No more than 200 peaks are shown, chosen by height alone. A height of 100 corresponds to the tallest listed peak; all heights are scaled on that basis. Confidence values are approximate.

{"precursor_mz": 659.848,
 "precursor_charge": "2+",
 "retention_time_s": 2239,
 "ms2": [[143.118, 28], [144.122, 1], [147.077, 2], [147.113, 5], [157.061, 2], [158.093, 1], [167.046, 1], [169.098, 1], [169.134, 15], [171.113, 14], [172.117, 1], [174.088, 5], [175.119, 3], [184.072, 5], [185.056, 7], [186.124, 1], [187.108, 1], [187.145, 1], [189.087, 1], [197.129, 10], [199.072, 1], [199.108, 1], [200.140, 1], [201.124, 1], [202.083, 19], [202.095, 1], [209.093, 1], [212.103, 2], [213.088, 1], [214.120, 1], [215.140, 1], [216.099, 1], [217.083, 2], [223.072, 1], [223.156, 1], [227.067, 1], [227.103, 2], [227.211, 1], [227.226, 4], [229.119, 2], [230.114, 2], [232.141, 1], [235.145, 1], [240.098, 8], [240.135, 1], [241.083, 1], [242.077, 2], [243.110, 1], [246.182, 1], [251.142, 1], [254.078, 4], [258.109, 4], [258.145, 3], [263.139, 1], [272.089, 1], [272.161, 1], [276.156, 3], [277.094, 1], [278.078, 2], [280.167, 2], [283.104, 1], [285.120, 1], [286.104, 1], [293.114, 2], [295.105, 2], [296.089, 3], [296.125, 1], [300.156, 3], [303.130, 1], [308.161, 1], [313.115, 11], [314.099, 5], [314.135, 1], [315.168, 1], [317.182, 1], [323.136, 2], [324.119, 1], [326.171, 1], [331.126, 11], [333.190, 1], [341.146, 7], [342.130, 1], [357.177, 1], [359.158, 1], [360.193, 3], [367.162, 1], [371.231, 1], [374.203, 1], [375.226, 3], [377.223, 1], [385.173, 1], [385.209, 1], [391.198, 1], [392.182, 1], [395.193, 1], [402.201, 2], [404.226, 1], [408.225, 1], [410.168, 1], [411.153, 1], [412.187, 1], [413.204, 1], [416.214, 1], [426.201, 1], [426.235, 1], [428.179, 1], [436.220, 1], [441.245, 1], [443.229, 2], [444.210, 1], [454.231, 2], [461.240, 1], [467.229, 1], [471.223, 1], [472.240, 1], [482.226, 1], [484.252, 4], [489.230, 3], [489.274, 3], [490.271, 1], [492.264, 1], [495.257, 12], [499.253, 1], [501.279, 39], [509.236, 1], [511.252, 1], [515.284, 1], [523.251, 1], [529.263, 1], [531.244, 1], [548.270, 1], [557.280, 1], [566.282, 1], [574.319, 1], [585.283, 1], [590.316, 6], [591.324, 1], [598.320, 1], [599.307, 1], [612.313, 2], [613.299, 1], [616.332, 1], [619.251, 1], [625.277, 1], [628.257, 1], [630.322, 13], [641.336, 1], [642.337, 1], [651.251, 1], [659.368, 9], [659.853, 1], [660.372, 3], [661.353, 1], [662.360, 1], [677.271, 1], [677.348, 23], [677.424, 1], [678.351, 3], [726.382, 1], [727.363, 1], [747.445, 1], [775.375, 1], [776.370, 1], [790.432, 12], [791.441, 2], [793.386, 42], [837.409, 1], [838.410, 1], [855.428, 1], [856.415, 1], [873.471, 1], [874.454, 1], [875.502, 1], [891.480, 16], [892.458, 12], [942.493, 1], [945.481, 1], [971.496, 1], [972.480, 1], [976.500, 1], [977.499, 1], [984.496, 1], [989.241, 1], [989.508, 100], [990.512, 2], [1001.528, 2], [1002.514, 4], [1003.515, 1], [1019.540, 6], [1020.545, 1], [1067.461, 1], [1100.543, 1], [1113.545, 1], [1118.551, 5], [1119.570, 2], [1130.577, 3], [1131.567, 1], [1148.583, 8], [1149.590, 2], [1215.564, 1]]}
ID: AVEQTLSTNVEK
Certainty: 99%
Other candidates: none
Modified residues: none
Matched intensity: 26%
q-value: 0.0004
From protein: Tudor domain-containing protein 1 (tdrd1, Q58EK5)
Residues whose order the peaks leave open: A1-V2, T8-N9
Annotated peaks: y1 = 147.113 | y2 = 276.156 | y3 = 375.226 | y5 = 590.316 | y6 = 677.348 | y7 = 790.432 | y8 = 891.480 | y9 = 1019.540 | y10 = 1148.583 | b2 = 171.113 | b3 = 300.156 | b5 = 529.263 | y2-H2O = 258.145 | y4-NH3 = 472.240 | y8-H2O = 873.471 | y8-NH3 = 874.454 | y9-H2O = 1001.528 | y9-NH3 = 1002.514 | y10-H2O = 1130.577 | y10-NH3 2+ = 566.282 | b5-H2O = 511.252 | a2 = 143.118 | a3 = 272.161 | internal STN-H2O = 285.120 | internal STN = 303.130 | internal TNV = 315.168 | internal EQT-H2O = 341.146 | internal VEQ = 357.177 | internal EQT = 359.158 | internal STNV = 402.201 | internal LSTN = 416.214 | internal TNVE = 444.210 | a2 isotope = 144.122 | b2 isotope = 172.117 | y5 isotope = 591.324 | y6 isotope = 678.351 | y7 isotope = 791.441 | y9-NH3 isotope = 1003.515 | y9 isotope = 1020.545 | y10 isotope = 1149.590

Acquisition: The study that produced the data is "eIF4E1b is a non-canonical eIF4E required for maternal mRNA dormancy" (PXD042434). In terms of species, the sample is from Danio rerio. Proteins were digested with trypsin. Fragmentation technique: HCD.